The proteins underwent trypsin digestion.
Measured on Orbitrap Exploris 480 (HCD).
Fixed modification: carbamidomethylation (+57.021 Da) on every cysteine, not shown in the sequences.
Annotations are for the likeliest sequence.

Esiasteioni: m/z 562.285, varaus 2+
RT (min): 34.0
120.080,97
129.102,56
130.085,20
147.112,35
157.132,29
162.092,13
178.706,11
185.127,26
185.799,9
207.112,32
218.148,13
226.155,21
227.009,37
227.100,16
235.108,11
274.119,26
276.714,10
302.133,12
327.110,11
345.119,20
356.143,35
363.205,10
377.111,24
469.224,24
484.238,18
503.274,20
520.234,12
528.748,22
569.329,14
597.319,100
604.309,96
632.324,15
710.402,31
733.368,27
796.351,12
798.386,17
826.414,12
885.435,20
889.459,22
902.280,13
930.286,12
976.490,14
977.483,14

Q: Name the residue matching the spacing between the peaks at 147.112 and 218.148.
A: Observed 71.036, residue mass 71.037, matched to alanine (A).

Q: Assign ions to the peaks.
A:
- Imm-F, 120.080
- y1-H2O, 129.102
- y1-NH3, 130.085
- y1, 147.112
- a2, 207.112
- y2, 218.148
- b2, 235.108
- b3-H2O, 274.119
- TEA internal, 302.133
- y5, 503.274
- y6, 632.324
- y7, 733.368
- y9, 889.459
- y10, 976.490

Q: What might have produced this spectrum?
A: FSGVTEADVAK (99%)

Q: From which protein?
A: Putative exonuclease GOR (REXO1L1P, Q8IX06), residues 548 to 558.

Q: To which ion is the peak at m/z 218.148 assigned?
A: mz=218.148; ion=y2; description=the last 2 residues (AK), charge 1+